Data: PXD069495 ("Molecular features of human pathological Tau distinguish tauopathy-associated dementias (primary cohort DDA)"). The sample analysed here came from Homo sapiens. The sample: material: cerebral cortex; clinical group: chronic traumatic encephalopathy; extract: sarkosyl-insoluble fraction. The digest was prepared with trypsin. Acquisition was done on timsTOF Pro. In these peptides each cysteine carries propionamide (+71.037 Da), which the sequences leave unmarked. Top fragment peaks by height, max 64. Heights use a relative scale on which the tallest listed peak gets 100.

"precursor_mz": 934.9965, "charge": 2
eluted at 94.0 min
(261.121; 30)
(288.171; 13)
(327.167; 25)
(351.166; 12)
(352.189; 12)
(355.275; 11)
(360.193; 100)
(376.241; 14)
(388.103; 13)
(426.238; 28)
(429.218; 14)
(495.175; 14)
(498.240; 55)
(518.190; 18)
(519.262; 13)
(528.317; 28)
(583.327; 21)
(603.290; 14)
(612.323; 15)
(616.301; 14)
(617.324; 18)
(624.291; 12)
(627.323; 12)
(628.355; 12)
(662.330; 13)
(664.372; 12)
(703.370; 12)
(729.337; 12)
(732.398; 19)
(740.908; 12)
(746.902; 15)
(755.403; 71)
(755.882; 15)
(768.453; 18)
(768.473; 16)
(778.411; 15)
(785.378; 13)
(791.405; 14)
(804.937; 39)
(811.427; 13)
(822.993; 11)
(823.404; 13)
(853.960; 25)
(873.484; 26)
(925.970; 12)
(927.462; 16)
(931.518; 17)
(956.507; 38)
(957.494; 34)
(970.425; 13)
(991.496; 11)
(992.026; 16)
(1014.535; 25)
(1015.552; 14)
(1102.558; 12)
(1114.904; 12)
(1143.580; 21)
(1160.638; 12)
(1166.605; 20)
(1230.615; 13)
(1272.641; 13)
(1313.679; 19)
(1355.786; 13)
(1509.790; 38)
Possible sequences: {"YPVPVFSTFVLTGAAGDK": 0.90}
Molecular formula: C89H133N19O25
Explained intensity: 28%
Bond coverage: 5 of 17
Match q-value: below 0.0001
Protein's organism: Homo sapiens
Order taken from the database: Y1-P2, P4-V5, S7-V10, L11-K18
Fragment annotation: {"b2": 261.121, "b3": 360.193, "y8": 732.398, "y15-NH3(2+)": 746.902, "y15(2+)": 755.403, "y16(2+)": 804.937, "y12": 1166.605, "y13": 1313.679, "y15": 1509.790}